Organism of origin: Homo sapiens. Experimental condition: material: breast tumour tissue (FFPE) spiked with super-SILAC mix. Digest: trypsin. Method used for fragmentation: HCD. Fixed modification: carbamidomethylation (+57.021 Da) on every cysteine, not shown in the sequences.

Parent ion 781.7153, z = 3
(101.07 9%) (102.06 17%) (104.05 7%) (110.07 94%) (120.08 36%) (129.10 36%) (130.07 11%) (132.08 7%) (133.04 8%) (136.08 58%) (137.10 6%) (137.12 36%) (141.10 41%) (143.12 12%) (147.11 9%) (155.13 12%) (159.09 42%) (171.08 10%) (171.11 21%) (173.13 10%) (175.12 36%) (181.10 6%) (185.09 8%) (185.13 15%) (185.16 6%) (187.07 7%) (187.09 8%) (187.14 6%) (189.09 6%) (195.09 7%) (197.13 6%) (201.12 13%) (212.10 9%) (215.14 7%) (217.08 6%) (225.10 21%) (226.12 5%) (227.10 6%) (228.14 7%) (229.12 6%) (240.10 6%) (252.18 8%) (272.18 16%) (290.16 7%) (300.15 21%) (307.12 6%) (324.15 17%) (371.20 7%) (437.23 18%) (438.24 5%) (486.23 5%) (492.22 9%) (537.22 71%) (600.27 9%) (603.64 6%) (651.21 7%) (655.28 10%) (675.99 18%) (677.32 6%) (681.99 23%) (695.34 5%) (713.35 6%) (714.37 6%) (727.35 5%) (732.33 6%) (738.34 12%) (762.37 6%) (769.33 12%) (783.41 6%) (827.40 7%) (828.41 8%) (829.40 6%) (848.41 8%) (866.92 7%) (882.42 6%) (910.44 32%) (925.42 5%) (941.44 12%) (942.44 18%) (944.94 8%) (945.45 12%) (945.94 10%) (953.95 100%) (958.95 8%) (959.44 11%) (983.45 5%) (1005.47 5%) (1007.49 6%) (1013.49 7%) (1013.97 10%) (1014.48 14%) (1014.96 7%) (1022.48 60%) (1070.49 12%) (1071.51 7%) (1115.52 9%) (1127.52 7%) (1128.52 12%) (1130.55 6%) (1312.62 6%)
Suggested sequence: IWHSSTYRLESTLNYGMER - 0.99
Modified residues: none
Theoretical neutral mass: 2342.1114 Da
Precursor mass error: +5.4 ppm
Matched intensity: 50%
Cleavages seen: 14 of 18
Source protein: Coatomer subunit beta' (COPB2, P35606)
Location: 255-273
Protein's organism: Homo sapiens
Order not fixed by the main ion series: T6-R8, G16-E18
Fragment assignments:
953.95,y16++
110.07,H immonium
1022.48,y17++
136.08,Y immonium
159.09,W immonium
175.12,y1
910.44,y15++
681.99,y17+++
225.10,int HS
437.23,b3
324.15,int WH
102.06,E immonium
272.18,a2
1014.48,b8-NH3
769.33,y6
945.45,y16-NH3++
1070.49,y9
171.08,int ST-H2O
1013.97,y17-NH3++
655.28,y5
600.27,y10++
492.22,y4
1115.52,y18++
944.94,y16-H2O++
866.92,y14++
1013.49,b8-H2O
228.14,int LN
104.05,M immonium
215.14,int TL
882.42,y7
1312.62,y11
189.09,int ST
187.14,int TL-CO
217.08,int ES
197.13,int TL-H2O
983.45,y8